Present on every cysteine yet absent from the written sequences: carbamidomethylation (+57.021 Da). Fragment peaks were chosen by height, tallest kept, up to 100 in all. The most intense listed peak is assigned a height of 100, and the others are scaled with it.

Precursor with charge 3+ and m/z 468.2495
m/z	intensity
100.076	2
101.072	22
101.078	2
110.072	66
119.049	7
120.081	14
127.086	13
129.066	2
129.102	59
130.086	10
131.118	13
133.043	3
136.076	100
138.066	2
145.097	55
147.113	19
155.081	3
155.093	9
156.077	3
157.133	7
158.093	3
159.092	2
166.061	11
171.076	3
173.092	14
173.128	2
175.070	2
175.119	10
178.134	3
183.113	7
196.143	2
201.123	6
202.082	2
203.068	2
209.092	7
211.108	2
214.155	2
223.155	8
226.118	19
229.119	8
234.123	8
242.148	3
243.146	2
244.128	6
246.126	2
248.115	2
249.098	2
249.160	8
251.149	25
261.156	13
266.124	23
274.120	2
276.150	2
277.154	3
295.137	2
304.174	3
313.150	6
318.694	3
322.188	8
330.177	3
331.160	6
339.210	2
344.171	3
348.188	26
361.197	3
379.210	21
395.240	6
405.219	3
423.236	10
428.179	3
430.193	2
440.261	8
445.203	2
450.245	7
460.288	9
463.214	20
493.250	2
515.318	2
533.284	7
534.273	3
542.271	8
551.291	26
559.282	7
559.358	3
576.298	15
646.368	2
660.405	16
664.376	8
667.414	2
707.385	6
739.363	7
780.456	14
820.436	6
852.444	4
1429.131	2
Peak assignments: [(147.113, "y1 +K"), (261.156, "y2 +N"), (348.188, "y3 +S"), (463.214, "y4 +D"), (576.298, "y5 +L"), (739.363, "y6 +Y"), (852.444, "y7 +L"), (559.282, "y9²⁺ +HQ"), (173.092, "b2 +TA"), (423.236, "b4 +IH"), (551.291, "b5 +Q"), (276.150, "b5²⁺"), (664.376, "b6 +L"), (129.102, "y1-H2O"), (130.086, "y1-NH3"), (243.146, "y2-H2O"), (244.128, "y2-NH3"), (330.177, "y3-H2O"), (331.160, "y3-NH3"), (445.203, "y4-H2O"), (155.081, "b2-H2O"), (533.284, "b5-H2O"), (646.368, "b6-H2O"), (145.097, "a2"), (395.240, "a4"), (175.070, "int(DS-CO)"), (201.123, "int(LD-CO)"), (202.082, "int(SN)"), (203.068, "int(DS)"), (214.155, "int(QL-CO)"), (223.155, "int(IH-CO)"), (229.119, "int(LD)"), (242.148, "int(QL)"), (249.160, "int(LY-CO)"), (251.149, "int(IH)"), (266.124, "int(HQ)"), (277.154, "int(LY)"), (322.188, "int(AIH)"), (379.210, "int(IHQ)"), (430.193, "int(LDSN)"), (450.245, "int(AIHQ)"), (542.271, "int(HQLY)"), (101.072, "Q immonium"), (110.072, "H immonium"), (136.076, "Y immonium")]
Best candidate: TAIHQLYLDSNK
Confidence: 0.99
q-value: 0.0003 | Taxon: Homo sapiens | Order not fixed by the main ion series: T1-A2

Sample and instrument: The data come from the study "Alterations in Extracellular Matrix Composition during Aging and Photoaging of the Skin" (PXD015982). Source organism: Homo sapiens. Recorded for this sample: material: skin, hip; extract: cellular fraction (NaCl/CHAPS). Digested with trypsin. The experiment used LTQ Orbitrap Velos as its mass spectrometer.